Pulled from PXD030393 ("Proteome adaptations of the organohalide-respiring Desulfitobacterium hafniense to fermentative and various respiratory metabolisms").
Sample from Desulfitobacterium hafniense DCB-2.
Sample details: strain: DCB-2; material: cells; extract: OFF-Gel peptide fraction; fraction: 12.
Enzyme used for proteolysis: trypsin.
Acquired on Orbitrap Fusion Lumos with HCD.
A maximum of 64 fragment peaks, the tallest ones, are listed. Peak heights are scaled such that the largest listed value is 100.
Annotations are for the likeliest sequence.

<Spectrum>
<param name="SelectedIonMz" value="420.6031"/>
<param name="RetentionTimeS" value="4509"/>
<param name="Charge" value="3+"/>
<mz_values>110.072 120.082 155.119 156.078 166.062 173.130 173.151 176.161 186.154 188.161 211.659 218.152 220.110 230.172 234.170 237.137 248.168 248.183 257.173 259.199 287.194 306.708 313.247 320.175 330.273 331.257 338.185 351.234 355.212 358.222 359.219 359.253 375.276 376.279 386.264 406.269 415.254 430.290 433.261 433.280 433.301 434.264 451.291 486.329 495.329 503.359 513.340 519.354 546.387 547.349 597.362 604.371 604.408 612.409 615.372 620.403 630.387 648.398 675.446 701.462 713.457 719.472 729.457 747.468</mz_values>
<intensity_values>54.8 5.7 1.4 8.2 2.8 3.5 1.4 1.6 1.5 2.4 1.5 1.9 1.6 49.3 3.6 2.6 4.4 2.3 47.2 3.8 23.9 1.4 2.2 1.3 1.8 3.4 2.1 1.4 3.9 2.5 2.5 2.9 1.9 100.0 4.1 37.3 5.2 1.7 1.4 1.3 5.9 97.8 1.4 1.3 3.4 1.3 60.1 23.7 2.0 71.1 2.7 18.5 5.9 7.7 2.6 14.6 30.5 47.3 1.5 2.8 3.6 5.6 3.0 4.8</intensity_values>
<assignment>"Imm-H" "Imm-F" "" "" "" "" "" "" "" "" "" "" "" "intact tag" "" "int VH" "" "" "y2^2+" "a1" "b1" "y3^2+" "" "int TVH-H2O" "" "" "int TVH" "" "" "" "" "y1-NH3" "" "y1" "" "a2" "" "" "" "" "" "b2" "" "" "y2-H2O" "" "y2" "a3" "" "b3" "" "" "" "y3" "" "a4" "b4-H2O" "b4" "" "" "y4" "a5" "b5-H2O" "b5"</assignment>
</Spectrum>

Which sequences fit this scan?
(+229.16)-GFLTVHK(+229.16)
Confidence: firm, 99%
Not ruled out: n/a

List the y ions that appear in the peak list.
y1, y2, y3 and y4.

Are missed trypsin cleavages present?
Zero.

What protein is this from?
Transcriptional repressor, CopY family (Dhaf_1935, B8FR60), residues 54 to 60.

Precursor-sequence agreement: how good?
Calculated m/z: 420.6007; error: +5.7 ppm.